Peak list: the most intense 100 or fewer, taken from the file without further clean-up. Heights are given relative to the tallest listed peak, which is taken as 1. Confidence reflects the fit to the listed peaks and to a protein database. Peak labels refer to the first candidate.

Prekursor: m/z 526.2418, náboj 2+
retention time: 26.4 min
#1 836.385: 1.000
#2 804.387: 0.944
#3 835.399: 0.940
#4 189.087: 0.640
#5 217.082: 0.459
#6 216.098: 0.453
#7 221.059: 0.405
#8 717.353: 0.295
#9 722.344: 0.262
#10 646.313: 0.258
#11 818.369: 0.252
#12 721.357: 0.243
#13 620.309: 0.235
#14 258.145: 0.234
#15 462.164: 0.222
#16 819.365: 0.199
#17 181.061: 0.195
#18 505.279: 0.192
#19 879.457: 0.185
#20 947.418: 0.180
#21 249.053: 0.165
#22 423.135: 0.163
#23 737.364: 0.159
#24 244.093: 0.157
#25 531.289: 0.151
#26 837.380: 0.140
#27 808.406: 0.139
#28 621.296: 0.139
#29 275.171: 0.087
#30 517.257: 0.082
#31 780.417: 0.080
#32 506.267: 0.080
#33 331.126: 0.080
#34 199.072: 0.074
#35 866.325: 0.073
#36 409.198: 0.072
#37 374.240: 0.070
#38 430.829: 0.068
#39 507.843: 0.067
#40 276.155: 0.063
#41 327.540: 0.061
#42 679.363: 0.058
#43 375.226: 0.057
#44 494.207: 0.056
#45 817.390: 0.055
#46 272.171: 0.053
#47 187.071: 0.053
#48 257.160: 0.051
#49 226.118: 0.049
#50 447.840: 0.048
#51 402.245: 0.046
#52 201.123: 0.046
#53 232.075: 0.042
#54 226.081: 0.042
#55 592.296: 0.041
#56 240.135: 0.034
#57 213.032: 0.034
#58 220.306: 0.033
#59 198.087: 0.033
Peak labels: 275.17 = y2, 374.24 = y3, 505.28 = y4, 620.31 = y5, 721.36 = y6, 836.39 = y7, 216.10 = b2, 331.13 = b3, 257.16 = y2-H2O, 258.15 = y2-NH3, 818.37 = y7-H2O, 947.42 = y8-NH3, 198.09 = b2-H2O, 199.07 = b2-NH3, 819.37 = y7-H2O+i
Candidates, best first:
1. SQN(+0.98)TDMVQK - 55%
2. SQ(+0.98)NTDMVQK - 45%
These differ only in where the modification sits.
Protein match: Clathrin interactor 1 (CLINT1, Q14677)
Location: 459-467
Taxon: Homo sapiens
Measured neutral mass: 1050.469 Da

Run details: Sample: Homo sapiens. The sample: run type: fraction series; material: cell lysate tryptic digest; method: 2D SCX-RP UHPLC-MS/MS, short gradients; fraction: SCX 5 mM salt step. Digestion of the proteins employed trypsin. The data were collected using HCD fragmentation.